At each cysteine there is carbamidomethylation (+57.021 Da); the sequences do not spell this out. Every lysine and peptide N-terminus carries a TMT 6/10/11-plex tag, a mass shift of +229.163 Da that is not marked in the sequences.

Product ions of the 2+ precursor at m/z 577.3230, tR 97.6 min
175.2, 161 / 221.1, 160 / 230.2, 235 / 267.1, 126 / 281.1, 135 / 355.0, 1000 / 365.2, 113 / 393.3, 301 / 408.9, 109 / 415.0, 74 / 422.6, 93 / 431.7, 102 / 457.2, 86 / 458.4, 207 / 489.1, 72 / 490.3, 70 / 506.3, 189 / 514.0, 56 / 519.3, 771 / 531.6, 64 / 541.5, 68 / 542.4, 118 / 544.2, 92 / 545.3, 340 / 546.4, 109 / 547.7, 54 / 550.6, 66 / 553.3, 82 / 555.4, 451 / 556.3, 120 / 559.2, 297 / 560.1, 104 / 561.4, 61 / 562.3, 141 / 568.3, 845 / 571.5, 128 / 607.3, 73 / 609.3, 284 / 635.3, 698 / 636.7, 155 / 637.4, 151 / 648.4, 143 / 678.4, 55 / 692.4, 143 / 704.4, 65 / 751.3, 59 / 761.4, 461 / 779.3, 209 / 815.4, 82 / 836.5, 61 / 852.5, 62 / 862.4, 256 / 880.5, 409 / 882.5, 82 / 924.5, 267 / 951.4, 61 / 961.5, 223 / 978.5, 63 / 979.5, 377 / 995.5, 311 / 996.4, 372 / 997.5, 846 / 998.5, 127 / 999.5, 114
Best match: YLEGSTVR
Posterior probability: 99%
Mods: only the fixed ones
Elemental formula: C48[13C]4H85N12[15N]O16
Calculated mass: 1152.6342 Da
Precursor mass error: -2.4 ppm
Bond coverage: 7 of 7
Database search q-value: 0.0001
Precursor neutral mass: 1152.631 Da
Stretches of unproven order: none
Annotation: 175.2: y1+ +R, 519.3: y5+, 648.4: y6+ +E, 761.4: y7+ +L, 393.3: b1+ +Y, 506.3: b2+ +L, 635.3: b3+ +E, 692.4: b4+ +G, 779.3: b5+ +S, 880.5: b6+ +T, 979.5: b7+ +V, 862.4: b6-H2O+, 961.5: b7-H2O+, 365.2: a1+, 607.3: a3+, 751.3: a5+, 852.5: a6+, 568.3: precursor-H2O++

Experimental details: The sample under study is from Rattus norvegicus. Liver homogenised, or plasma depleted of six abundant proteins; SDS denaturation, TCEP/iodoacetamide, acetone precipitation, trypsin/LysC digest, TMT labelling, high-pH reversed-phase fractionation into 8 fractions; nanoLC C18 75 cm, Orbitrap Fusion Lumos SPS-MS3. The sample: strain: Han Wistar (RjHan:WI); time: 12 weeks on diet; diet: CDAA and CSAA animals mixed in one TMT plex. Enzyme used for proteolysis: trypsin. The instrument was Orbitrap Fusion Lumos, and the fragmentation method was CID. MS2 resolution: low (0.5 m/z tolerance).